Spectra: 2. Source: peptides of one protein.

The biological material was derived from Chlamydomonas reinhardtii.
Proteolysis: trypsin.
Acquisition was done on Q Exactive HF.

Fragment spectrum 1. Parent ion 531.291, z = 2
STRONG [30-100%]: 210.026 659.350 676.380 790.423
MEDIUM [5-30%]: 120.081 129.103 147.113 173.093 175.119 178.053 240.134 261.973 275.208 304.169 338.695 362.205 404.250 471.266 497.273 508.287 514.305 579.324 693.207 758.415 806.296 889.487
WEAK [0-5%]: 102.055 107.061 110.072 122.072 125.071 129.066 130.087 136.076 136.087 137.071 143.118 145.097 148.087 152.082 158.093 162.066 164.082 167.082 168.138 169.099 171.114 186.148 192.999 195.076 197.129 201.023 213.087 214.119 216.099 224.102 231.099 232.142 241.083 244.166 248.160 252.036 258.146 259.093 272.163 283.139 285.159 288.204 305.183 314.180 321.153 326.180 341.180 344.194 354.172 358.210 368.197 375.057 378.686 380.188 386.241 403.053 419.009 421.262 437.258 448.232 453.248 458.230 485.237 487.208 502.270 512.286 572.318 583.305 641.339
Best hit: TAVNPAAVYR, 0.99
Fragment ions: 136.076 [imm Y], 143.118 [AV-CO internal], 145.097 [a2], 158.093 [y1-NH3], 169.099 [PA internal], 171.114 [AV internal], 173.093 [b2], 175.119 [y1], 214.119 [VN internal], 240.134 [PAA internal], 244.166 [a3], 272.163 [b3], 283.139 [NPA internal], 285.159 [AVN internal], 321.153 [y2-NH3], 338.695 [y6^2], 368.197 [b4-H2O], 437.258 [y3], 502.270 [PAAVY internal], 508.287 [y4], 579.324 [y5], 659.350 [y6-NH3], 676.380 [y6], 790.423 [y7], 889.487 [y8]

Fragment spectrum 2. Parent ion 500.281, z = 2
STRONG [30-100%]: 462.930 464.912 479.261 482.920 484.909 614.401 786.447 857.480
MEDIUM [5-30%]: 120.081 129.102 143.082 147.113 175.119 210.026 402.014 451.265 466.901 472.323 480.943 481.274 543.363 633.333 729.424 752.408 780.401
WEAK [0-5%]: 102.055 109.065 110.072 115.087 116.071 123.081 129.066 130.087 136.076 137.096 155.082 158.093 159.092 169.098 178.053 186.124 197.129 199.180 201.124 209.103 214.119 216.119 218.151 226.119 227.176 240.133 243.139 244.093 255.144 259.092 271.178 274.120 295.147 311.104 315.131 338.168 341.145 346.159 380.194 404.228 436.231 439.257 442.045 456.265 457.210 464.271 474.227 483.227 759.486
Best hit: AAAGDAAALLR, 0.99
Fragment ions: 115.087 [a2], 143.082 [b2], 158.093 [y1-NH3], 175.119 [y1], 186.124 [a3], 214.119 [b3], 244.093 [AGD internal], 271.178 [y2-NH3], 315.131 [AAGD internal], 457.210 [b6], 472.323 [y4], 543.363 [y5], 614.401 [y6], 729.424 [y7], 786.447 [y8], 857.480 [y9]

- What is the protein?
  Uncharacterized protein (CHLRE_05g232752v5, A0A2K3DRW2).

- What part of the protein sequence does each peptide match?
  TAVNPAAVYR (292-301), AAAGDAAALLR (510-520).

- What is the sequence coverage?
  21 out of 610 residues (3%).